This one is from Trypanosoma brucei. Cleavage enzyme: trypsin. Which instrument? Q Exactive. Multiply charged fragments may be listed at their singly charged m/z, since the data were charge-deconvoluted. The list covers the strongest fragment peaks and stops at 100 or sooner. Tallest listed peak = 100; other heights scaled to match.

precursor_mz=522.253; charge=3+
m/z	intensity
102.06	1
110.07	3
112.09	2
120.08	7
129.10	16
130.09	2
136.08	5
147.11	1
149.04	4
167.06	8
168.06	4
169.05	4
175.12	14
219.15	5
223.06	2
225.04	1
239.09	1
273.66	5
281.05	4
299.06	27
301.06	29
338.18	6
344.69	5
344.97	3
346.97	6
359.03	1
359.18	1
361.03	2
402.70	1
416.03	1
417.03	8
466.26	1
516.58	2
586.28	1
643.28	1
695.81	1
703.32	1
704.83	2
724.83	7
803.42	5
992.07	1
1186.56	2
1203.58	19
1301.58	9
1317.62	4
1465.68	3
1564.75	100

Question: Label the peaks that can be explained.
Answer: 175.12 is y1 +R | 273.66 is y4^2+ +TNR | 338.18 is y5^2+ +E | 402.70 is y6^2+ +E | 1203.58 is y9 +ERN | 1465.68 is y11 +FD | 695.81 is b11^2+ | 1186.56 is y9-17 | 1301.58 is y10-17 | 724.83 is y11-17^2+ | 219.15 is a2 | 516.58 is prec-17^3+ | 1564.75 is prec | 102.06 is immonium E | 112.09 is immonium R-17 | 120.08 is immonium F

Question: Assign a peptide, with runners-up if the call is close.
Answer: VFDERNEETNRR
Estimated confidence: confident, 99%

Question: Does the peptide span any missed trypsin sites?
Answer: After R5 and R11; 2 in total.

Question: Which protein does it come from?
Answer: Flagellar protofilament ribbon protein, putative (Tb08.4A8.250, Q57UY7), residues 194 to 205.

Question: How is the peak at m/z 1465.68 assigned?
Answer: The annotation at m/z 1465.68 is y11, which stands for the last 11 residues (FDERNEETNRR), charge 1+.

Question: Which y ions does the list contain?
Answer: y1, y4, y5, y6, y9 and y11.